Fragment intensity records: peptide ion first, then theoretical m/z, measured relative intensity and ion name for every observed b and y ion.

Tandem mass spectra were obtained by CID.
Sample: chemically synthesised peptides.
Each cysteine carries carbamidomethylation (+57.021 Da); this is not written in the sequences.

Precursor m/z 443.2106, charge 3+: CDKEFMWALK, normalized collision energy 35
130.602;3 y_2++, 147.113;8 y_1, 259.160;14 y_4++, 260.197;8 y_2, 267.105;2 b_4++
276.065;3 b_2, 324.681;12 y_5++, 331.234;31 y_3, 340.639;11 b_5++, 398.215;10 y_6++
404.160;4 b_3, 406.159;31 b_6++, 462.736;1 y_7++, 499.199;12 b_7++, 517.313;100 y_4
526.784;8 y_8++, 533.202;7 b_4, 534.718;11 b_8++, 584.297;8 y_9++, 591.260;7 b_9++
648.354;20 y_5, 680.271;22 b_5, 795.422;3 y_6, 811.311;15 b_6, 1068.428;2 b_8

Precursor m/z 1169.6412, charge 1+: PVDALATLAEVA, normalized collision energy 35
567.314;9 b_6, 668.361;5 b_7, 674.372;2 y_7, 781.445;14 b_8, 852.483;13 b_9
973.520;2 y_10, 981.525;51 b_10, 1080.594;100 b_11

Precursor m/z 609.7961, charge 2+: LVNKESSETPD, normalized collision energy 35
213.160;5 b_2, 231.098;53 y_2, 327.203;3 b_3, 332.145;34 y_3, 379.706;3 b_7++
444.227;4 b_8++, 455.298;3 b_4, 461.188;3 y_4, 494.751;4 b_9++, 503.720;6 y_9++
543.277;9 b_10++, 548.220;33 y_5, 553.254;3 y_10++, 584.340;4 b_5, 635.252;5 y_6
671.372;21 b_6, 758.404;5 b_7, 764.294;2 y_7, 887.447;52 b_8, 892.389;5 y_8
988.495;100 b_9, 1006.432;22 y_9